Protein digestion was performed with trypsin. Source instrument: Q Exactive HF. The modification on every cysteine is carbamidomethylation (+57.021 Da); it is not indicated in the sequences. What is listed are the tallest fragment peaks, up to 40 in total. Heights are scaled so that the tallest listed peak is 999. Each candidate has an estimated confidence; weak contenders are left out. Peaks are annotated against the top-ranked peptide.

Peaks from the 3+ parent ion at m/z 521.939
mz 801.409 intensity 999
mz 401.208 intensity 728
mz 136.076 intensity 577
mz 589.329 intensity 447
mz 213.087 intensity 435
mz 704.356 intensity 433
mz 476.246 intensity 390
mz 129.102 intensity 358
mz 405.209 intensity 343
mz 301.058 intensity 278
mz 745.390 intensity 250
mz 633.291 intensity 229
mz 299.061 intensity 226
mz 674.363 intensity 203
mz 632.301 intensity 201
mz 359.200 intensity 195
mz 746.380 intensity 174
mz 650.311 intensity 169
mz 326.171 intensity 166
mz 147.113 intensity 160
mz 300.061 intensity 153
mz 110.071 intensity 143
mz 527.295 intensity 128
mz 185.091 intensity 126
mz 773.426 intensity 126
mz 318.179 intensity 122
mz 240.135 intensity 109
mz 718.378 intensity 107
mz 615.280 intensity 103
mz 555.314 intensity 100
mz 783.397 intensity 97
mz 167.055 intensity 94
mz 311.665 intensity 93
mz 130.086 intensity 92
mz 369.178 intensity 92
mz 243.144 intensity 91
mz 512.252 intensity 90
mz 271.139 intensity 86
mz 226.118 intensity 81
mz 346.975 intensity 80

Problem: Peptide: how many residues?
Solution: Its length is 14 residues.

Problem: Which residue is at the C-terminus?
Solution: Residue: lysine (K).

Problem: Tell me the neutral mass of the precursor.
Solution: 1562.795 Da, the result of (m/z minus 1.00728) times 3.

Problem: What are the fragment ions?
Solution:
- 147.113: y1+
- 318.179: y3+
- 405.209: y4+
- 476.246: y5+
- 589.329: y6+
- 704.356: y7+
- 801.409: y8+
- 401.208: y8++
- 718.378: y13++
- 650.311: b5+
- 129.102: y1-H2O+
- 130.086: y1-NH3+
- 243.144: y2-H2O+
- 783.397: y8-H2O+
- 240.135: b2-NH3+
- 369.178: b3-NH3+
- 185.091: b3-NH3++
- 632.301: b5-H2O+
- 633.291: b5-NH3+
- 745.390: b6-H2O+
- 213.087: int PD
- 326.171: int LPD
- 136.076: imm. Y

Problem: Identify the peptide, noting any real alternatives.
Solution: QKETYLPDLASGNK, 0.99
Apparently also in the isolation window: GGGVVFGPTPR, 2+, precursor 522.29. Ions: b4+ 271.139, y5+ 527.295, y6+ 674.363, y7+ 773.426